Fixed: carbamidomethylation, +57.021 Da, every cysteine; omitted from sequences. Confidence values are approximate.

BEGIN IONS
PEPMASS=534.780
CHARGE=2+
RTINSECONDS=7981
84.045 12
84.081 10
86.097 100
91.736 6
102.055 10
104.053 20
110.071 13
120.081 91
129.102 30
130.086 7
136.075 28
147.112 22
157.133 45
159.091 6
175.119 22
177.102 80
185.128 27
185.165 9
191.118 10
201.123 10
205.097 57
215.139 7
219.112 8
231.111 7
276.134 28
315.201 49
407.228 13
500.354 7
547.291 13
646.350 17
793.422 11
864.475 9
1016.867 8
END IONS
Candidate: GFAFVTMPAK (confidence 99%)
Modified residues: none
Chemical formula: C51H77N11O12S
Monoisotopic mass: 1067.5474 Da
Intensity explained: 60%
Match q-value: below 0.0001
Protein match: RRM domain-containing protein (THAPSDRAFT_20223, B8CAB9)
Position in protein: 41-50
Neutral mass: 1067.545 Da
Residues the ladder does not order: G1-F2, T6-M7, P8-A9
Peak identities: {"147.112": "y1", "315.201": "y3", "547.291": "y5", "646.350": "y6", "793.422": "y7", "864.475": "y8", "205.097": "b2", "276.134": "b3", "129.102": "y1-H2O", "130.086": "y1-NH3", "201.123": "y2-NH3", "177.102": "a2", "191.118": "FA-CO internal", "219.112": "FA internal", "84.081": "imm. K-NH3", "104.053": "imm. M", "120.081": "imm. F"}

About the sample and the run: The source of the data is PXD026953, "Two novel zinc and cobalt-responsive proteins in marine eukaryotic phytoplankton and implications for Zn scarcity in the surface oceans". Recorded for this sample: organism: Thalassiosira pseudonana; strain: CCMP1335; material: whole cells; treatment: zinc added (no cobalt); time: log phase; medium: EDTA-buffered trace metal seawater medium. The proteins were cleaved with trypsin. Acquisition instrument: Q Exactive.